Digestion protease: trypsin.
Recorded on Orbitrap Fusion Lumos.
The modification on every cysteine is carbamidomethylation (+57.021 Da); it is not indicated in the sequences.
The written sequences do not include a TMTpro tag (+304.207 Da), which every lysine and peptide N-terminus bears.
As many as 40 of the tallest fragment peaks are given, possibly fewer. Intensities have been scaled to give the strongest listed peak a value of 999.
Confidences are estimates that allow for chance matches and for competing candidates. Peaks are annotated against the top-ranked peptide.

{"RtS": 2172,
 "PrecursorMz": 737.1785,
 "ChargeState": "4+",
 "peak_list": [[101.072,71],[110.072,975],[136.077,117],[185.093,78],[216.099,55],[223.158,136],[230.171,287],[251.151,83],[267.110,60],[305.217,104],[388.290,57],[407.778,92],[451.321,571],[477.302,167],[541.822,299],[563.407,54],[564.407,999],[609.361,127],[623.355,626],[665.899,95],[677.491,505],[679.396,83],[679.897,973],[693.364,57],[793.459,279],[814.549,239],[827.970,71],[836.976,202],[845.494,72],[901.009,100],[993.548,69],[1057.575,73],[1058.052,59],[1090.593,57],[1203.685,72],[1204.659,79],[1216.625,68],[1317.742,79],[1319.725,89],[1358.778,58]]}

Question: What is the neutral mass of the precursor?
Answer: Applying (m/z − 1.00728) × 4 yields 2944.685 Da.

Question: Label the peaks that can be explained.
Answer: {"101.07": "immonium Q", "110.07": "immonium H", "136.08": "immonium Y", "216.10": "internal SQ", "223.16": "internal HI-CO", "251.15": "internal HI", "267.11": "internal EH", "305.22": "cleaved tag", "407.78": "y4++", "451.32": "y1", "477.30": "b3++", "541.82": "b4++", "564.41": "y2", "623.36": "b5++", "677.49": "y3", "679.90": "b6++", "793.46": "b8++", "814.55": "y4", "827.97": "b9-H2O++", "836.98": "b9++", "901.01": "b10++", "993.55": "b12-NH3++", "1057.58": "b13-H2O++", "1058.05": "b13-NH3++", "1358.78": "b6"}

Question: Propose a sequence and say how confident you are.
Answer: TKDEYLINSQTTEHIIK
Conf.: 99%